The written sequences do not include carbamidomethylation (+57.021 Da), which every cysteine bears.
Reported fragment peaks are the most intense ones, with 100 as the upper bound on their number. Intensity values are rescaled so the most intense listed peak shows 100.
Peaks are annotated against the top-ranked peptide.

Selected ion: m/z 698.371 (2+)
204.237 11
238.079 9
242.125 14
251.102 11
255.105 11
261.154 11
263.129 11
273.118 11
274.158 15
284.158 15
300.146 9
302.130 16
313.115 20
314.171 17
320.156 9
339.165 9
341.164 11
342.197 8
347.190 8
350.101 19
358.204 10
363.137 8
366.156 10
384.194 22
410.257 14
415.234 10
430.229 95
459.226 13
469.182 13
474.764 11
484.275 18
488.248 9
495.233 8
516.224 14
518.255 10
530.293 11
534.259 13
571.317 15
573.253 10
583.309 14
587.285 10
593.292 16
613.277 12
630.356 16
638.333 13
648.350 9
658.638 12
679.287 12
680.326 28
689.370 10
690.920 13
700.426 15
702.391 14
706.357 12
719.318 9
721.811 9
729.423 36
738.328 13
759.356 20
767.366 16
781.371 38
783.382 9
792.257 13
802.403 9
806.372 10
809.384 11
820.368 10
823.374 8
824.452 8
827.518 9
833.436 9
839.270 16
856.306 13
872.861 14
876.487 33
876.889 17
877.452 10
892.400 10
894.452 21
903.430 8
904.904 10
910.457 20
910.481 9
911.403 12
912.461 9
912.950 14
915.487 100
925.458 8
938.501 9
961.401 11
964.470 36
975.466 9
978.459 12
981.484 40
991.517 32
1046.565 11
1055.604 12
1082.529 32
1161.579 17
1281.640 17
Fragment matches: 430.229 y4; 593.292 y5; 680.326 y6; 781.371 y7; 894.452 y8; 981.484 y9; 1082.529 y10; 964.470 y9-17; 484.275 b5-18; 689.370 p-18^2
Candidate: ISLTSLTSYPGEK - very high, 99%
Modifications: none | Molecular formula: C62H102N14O22 | Calculated monoisotopic mass: 1394.7293 Da | Share of listed intensity explained: 21% | Backbone bonds with an ion: 7 of 12 | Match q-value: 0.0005 | Precursor neutral mass: 1394.727 Da

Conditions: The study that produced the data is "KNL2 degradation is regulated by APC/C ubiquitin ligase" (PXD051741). The origin of the sample is Arabidopsis thaliana. The sample: extract: IgG bead affinity purification, in-gel tryptic digest. The peptides result from digestion with trypsin. Recorded on maXis.